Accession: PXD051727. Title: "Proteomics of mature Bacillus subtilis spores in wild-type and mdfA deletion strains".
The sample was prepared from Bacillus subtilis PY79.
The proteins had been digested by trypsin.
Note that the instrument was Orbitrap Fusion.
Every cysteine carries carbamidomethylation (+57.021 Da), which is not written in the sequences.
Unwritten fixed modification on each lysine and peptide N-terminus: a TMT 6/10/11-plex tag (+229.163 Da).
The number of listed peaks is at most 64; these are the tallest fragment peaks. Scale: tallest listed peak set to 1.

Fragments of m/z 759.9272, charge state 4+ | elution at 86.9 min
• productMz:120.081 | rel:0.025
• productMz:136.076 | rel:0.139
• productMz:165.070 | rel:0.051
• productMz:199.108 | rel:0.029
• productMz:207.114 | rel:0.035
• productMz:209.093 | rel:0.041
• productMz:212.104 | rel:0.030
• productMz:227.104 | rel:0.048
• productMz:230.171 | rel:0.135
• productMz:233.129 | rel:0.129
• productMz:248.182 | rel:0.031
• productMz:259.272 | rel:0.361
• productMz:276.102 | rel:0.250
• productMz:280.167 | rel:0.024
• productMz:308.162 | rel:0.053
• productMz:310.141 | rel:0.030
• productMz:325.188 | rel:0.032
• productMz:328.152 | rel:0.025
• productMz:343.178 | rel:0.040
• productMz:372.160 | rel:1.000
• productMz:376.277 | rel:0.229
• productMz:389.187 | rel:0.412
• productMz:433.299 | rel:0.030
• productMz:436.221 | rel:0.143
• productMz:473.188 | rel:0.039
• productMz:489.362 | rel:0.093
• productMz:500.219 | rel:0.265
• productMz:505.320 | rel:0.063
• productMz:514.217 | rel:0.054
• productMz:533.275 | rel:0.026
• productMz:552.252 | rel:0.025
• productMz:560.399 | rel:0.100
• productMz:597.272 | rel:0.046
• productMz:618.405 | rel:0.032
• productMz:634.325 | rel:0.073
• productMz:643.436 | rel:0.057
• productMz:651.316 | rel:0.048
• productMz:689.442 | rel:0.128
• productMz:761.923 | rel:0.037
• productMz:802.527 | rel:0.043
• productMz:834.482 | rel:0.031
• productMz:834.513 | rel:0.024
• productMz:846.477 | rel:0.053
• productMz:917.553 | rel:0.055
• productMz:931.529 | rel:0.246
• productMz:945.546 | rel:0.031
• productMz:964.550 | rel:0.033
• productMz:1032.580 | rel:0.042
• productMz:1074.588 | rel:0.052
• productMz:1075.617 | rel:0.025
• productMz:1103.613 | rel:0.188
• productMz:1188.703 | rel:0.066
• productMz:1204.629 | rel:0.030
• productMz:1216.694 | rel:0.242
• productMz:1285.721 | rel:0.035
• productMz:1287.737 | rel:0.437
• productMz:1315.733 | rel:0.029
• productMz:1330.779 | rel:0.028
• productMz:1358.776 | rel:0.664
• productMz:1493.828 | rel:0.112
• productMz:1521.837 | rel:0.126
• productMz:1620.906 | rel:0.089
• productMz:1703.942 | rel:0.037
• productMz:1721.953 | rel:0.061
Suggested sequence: DKGGN[+0.9840]TAIAAYVTPETADIEALK, 95%
Modified residues: deamidation on N5
Theoretical neutral mass: 3035.6635 Da
Mass error: +5.3 ppm
Explained intensity: 48%
Backbone bonds with an ion: 15 of 22
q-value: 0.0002
Source protein: Surfactin synthase subunit 2 (srfAB, Q04747)
Species: Bacillus subtilis
Observed mass: 3035.680 Da
Peak identities:
ion	m/z
b10	1358.78
b9	1287.74
b5	931.53
b8	1216.69
y1	376.28
b7	1103.61
immonium Y	136.08
whole tag	230.17
y4	689.44
b11	1521.84
y3	560.40
y2	489.36
b12	1620.91
a8	1188.70
b13	1721.95
y6	917.55
int(PETAD)	514.22
int(PE)	227.10
y5	802.53
b6	1032.58
int(PE-H2O)	209.09
b13-H2O	1703.94
int(TPE-H2O)	310.14
int(TP)	199.11
y10	1315.73
a10	1330.78
int(TPE)	328.15
a7	1075.62